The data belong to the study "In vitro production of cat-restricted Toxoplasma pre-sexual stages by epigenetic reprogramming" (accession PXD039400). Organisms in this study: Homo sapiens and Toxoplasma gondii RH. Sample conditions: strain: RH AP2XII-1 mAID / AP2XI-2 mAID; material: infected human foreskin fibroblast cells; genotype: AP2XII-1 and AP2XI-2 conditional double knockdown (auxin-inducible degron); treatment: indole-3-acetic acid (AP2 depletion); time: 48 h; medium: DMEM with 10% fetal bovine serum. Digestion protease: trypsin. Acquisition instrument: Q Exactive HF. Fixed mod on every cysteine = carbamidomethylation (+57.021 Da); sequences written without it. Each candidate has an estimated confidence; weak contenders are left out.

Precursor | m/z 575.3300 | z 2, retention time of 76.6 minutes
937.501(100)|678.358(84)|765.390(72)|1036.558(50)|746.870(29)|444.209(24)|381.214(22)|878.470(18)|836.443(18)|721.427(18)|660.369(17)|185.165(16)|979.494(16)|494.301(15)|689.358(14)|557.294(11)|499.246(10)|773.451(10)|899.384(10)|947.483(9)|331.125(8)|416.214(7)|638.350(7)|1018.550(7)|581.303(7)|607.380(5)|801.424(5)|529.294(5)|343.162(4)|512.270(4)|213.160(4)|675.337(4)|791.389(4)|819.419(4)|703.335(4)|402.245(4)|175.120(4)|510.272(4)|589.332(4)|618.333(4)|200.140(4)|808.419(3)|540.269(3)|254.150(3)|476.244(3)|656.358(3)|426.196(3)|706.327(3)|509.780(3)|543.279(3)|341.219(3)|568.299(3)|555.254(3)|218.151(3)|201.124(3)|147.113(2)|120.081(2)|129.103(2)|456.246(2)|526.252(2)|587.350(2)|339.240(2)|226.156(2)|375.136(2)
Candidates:
* IVTDNLIYAK | almost certain
Mods: none
Molecular formula: C53H88N12O16
Calculated monoisotopic mass: 1148.6441 Da
Explained intensity: 46%
Cleavages seen: 9 of 9
From protein: Nucleolar protein NOP5, putative (BN1205_043760, B9QF67)
Residues: 201-210
Measured neutral mass: 1148.645 Da
Residues whose order the peaks leave open: none
Fragment assignments:
- 129.103: y1-H2O
- 147.113: y1
- 185.165: a2
- 200.140: y2-H2O
- 201.124: y2-NH3
- 213.160: b2
- 218.151: y2
- 331.125: int(TDN)
- 341.219: int(NLI)
- 343.162: int(DNL)
- 381.214: y3
- 444.209: int(TDNL)
- 456.246: int(DNLI)
- 494.301: y4
- 509.780: y9-H2O(2+)
- 510.272: y9-NH3(2+)
- 526.252: b5-NH3
- 543.279: b5
- 607.380: y5
- 638.350: b6-H2O
- 656.358: b6
- 721.427: y6
- 819.419: y7-NH3
- 836.443: y7
- 937.501: y8
- 1018.550: y9-H2O
- 1036.558: y9
Likely interfering peptide: LGTLSPAFSTR [z=2] - y1 175.120, y5 581.303, y6 678.358, y7 765.390, y8 878.470